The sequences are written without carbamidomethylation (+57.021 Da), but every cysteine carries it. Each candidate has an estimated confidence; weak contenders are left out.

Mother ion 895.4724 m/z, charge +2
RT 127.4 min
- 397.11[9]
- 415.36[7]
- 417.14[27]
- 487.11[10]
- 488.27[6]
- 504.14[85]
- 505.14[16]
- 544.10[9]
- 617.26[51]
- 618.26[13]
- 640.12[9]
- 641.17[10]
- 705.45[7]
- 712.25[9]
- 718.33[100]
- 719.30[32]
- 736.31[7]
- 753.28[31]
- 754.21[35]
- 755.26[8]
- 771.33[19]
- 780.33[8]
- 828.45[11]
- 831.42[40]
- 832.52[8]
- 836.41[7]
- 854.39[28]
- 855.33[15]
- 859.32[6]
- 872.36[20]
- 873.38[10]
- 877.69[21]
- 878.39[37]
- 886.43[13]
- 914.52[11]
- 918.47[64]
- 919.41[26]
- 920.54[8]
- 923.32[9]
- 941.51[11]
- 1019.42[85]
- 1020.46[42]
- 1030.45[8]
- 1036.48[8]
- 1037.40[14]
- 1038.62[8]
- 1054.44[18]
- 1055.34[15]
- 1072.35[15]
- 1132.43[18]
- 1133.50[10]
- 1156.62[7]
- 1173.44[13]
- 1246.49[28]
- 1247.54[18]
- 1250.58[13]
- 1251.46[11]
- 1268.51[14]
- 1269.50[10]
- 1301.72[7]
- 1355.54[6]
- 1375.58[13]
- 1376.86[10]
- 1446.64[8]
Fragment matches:
  417.14 y4
  504.14 y5 +S
  617.26 y6 +L
  718.33 y7 +T
  831.42 y8 +L
  918.47 y9 +S
  1019.42 y10 +T
  1132.43 y11 +L
  1246.49 y12 +N
  1375.58 y13 +E
  1446.64 y14 +A
  780.33 y15++ +L
  544.10 b5
  771.33 b7 +NL
  872.36 b8 +T
  1072.35 b10 +SL
  1173.44 b11 +T
  487.11 y5-NH3
  397.11 b4-H2O
  640.12 b6-H2O
  641.17 b6-NH3
  753.28 b7-H2O
  754.21 b7-NH3
  854.39 b8-H2O
  1054.44 b10-H2O
  1156.62 b11-NH3
  1268.51 b12-H2O
  1355.54 b13-H2O
  886.43 prec-H2O++
  505.14 y5 M+1
  618.26 y6 M+1
  719.30 y7 M+1
  755.26 b7-NH3 M+1
  832.52 y8 M+1
  873.38 b8 M+1
  919.41 y9 M+1
  1020.46 y10 M+1
  1055.34 b10-H2O M+1
  1133.50 y11 M+1
  1247.54 y12 M+1
  1269.50 b12-H2O M+1
ID: ETLAENLTSLTLSNGAR 99%
Modifications: none; Share of listed intensity explained: 80%; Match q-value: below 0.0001; Protein match: Probable zinc protease PqqL (pqqL, P31828); Residues the ladder does not order: E1-T2, N14-R17

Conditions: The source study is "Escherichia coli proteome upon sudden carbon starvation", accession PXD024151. Sample species: Escherichia coli. Sample conditions: material: cells. Digested with trypsin. Fragmentation by CID; spectra measured on LTQ Orbitrap Elite. MS2 resolution: low (0.5 m/z tolerance).